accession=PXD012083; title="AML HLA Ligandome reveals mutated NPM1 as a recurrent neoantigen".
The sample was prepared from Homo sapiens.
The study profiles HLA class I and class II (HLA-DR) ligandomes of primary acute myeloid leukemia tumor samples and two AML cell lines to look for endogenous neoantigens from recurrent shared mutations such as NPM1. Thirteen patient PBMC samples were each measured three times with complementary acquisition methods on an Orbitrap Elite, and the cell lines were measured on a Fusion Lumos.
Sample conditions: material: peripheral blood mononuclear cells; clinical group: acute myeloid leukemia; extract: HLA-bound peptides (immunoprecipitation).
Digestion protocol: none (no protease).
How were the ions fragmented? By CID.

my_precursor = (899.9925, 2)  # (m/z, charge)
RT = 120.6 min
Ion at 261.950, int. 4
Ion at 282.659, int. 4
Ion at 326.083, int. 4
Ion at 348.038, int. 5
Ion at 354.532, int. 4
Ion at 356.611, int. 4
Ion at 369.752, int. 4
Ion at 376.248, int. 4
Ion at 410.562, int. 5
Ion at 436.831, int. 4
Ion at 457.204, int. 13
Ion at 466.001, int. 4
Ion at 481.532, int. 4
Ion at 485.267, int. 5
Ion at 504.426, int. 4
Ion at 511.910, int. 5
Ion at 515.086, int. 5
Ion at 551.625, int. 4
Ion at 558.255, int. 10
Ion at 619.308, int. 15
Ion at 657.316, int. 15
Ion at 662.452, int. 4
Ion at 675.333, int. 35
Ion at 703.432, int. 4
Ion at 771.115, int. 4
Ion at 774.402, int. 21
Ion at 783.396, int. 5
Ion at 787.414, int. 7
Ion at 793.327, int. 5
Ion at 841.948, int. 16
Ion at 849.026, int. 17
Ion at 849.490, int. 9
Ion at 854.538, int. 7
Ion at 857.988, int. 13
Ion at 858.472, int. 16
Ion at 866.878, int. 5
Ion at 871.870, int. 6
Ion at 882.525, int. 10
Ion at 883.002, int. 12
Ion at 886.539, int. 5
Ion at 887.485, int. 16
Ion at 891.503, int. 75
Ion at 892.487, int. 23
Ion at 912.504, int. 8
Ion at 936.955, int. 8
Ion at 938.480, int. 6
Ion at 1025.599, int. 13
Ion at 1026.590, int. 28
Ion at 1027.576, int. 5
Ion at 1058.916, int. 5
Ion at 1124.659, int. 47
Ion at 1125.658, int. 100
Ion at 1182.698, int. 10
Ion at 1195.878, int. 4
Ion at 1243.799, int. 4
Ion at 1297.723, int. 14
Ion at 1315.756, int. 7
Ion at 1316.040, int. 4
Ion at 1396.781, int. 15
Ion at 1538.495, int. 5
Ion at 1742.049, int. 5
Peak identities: y7 = 675.333, y8 +V = 774.402, y9 +L = 887.485, b4 = 485.267, b8 = 912.504, b9 +L = 1025.599, b10 +V = 1124.659, y7-H2O = 657.316
Sequence: ILEEGKEILVGDVGQTV (confidence 90%)
Modified residues: none
Molecular formula: C79H135N19O28
Precursor mass error: -1.1 ppm
Explained intensity: 22%
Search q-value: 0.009
Protein match: Cofilin-1 (CFL1, P23528)
Residues: 48-64
Taxon: Homo sapiens
Neutral mass: 1797.970 Da
Stretches of unproven order: I1-E4, G5-I8, G11-V17